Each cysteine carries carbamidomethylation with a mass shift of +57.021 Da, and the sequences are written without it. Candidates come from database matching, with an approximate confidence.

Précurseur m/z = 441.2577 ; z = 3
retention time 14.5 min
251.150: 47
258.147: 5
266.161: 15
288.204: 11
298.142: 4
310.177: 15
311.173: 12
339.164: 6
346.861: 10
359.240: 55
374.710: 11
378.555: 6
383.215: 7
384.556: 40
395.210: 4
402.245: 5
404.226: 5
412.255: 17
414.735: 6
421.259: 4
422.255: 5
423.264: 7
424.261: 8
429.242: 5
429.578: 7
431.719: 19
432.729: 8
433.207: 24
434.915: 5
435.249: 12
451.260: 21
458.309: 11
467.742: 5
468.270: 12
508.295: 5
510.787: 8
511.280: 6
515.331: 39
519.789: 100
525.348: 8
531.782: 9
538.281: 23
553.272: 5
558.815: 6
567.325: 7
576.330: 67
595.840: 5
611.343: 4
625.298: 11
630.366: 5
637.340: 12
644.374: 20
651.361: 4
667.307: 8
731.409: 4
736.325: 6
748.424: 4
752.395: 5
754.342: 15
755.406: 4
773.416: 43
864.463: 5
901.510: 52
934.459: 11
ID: GILHKEEGVALR
Estimated probability: 0.99
Modifications: none
Elemental formula: C58H100N18O17
Calculated mass: 1320.7514 Da
Mass error: -0.1 ppm
Matched intensity: 62%
Bonds covered: 9 of 11
From protein: Alkyl hydroperoxide reductase C (ahpC, Q1DC07)
Observed mass: 1320.751 Da
Cleavage: one end was not made by the enzyme
Annotation: 288.204 is y2 +LR; 359.240 is y3 +A; 458.309 is y4 +V; 515.331 is y5 +G; 644.374 is y6 +E; 773.416 is y7 +E; 901.510 is y8 +K; 451.260 is y8++; 519.789 is y9++ +H; 346.861 is y9+++; 576.330 is y10++ +L; 384.556 is y10+++; 421.259 is b4; 404.226 is b7++ +KEE; 864.463 is b8 +G; 432.729 is b8++; 755.406 is y7-H2O; 510.787 is y9-H2O++; 511.280 is y9-NH3++; 567.325 is y10-H2O++; 251.150 is LH internal; 258.147 is KE internal; 266.161 is HK internal

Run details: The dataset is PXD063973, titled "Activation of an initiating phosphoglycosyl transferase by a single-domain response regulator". The sample derives from Myxococcus xanthus DK 1622. Experimental condition: strain: DK1622 background; material: cells. Proteolysis: trypsin. Fragmentation was carried out by HCD, with Orbitrap Exploris 480 as the instrument.